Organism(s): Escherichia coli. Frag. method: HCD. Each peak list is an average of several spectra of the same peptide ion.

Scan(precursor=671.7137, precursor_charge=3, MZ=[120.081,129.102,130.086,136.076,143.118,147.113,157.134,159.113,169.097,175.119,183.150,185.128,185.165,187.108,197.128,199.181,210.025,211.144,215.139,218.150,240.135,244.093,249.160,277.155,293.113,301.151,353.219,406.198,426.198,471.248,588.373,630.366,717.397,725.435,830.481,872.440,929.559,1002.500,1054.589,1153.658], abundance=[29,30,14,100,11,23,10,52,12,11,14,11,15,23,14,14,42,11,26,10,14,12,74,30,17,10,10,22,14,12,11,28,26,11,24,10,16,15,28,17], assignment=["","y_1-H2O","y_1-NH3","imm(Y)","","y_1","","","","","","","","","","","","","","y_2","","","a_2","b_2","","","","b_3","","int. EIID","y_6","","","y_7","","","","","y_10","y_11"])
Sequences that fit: {"LYEIIDIVSLEHGVTLAK": "good"}
Modifications: none | Molecular formula: C93H153N21O28 | Calculated monoisotopic mass: 2012.1194 Da | Explained intensity: 44% | Bonds covered: 8 of 17 | From protein: 6-phosphogluconate phosphatase (yieH, P31467) | Order taken from the database: L1-Y2, I4-I7, S9-E11, G13-L16